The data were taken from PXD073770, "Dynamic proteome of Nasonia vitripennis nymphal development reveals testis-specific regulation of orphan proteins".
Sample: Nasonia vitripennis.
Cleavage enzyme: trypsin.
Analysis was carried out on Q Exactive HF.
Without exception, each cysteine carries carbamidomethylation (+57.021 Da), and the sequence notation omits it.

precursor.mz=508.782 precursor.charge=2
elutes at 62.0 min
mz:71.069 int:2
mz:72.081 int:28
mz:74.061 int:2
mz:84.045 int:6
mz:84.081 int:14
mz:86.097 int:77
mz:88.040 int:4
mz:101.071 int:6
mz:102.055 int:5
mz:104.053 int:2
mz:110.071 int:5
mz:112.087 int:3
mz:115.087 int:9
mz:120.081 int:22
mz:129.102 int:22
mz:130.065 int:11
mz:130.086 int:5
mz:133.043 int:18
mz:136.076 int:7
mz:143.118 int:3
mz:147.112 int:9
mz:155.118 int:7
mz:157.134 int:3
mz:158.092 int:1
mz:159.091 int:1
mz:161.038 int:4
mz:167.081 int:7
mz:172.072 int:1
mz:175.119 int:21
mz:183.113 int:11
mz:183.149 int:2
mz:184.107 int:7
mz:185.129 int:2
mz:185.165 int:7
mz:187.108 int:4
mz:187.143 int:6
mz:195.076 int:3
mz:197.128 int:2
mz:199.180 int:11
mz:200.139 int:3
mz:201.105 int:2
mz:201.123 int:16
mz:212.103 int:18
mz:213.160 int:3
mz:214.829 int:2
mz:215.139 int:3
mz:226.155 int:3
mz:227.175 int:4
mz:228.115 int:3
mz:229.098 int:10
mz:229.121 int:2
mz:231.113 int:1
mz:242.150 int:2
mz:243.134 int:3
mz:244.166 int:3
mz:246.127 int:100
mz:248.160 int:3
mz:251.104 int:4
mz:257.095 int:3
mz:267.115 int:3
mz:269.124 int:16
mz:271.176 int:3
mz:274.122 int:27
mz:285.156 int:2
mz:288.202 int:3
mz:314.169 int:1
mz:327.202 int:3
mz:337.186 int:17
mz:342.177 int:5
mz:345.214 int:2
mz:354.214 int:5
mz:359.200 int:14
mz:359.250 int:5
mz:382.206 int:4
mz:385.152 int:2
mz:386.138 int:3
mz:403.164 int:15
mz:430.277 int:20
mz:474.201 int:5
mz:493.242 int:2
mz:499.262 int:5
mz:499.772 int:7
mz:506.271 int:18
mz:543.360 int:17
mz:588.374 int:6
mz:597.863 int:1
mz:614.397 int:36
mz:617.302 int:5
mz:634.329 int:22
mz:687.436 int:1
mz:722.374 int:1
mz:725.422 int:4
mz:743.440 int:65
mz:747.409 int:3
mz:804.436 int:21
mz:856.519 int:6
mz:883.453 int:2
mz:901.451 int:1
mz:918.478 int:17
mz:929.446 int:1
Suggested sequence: CLEALAALR 99%
Calculated mass: 1015.5485 Da; Share of listed intensity explained: 49%; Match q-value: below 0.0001; Order not fixed by the main ion series: none
Fragment annotation:
| m/z | ion |
|---|---|
| 246.127 | a2 |
| 86.097 | L/I immonium |
| 743.440 | y7 |
| 614.397 | y6 |
| 274.122 | b2 |
| 175.119 | y1 |
| 430.277 | y4 |
| 133.043 | a1 |
| 543.360 | y5 |
| 403.164 | b3 |
| 499.772 | parent-H2O++ |
| 856.519 | y8 |
| 84.045 | E-H2O immonium |
| 102.055 | E immonium |
| 474.201 | b4 |
| 725.422 | y7-H2O |
| 288.202 | y2 |
| 271.176 | y2-NH3 |
| 112.087 | R-NH3 immonium |
| 215.139 | internal-LE-CO |
| 327.202 | internal-ALAA |
| 157.134 | internal-AL-CO |
| 243.134 | internal-LE |
| 185.129 | internal-AL |
| 385.152 | b3-H2O |
| 158.092 | y1-NH3 |
| 314.169 | internal-LEA |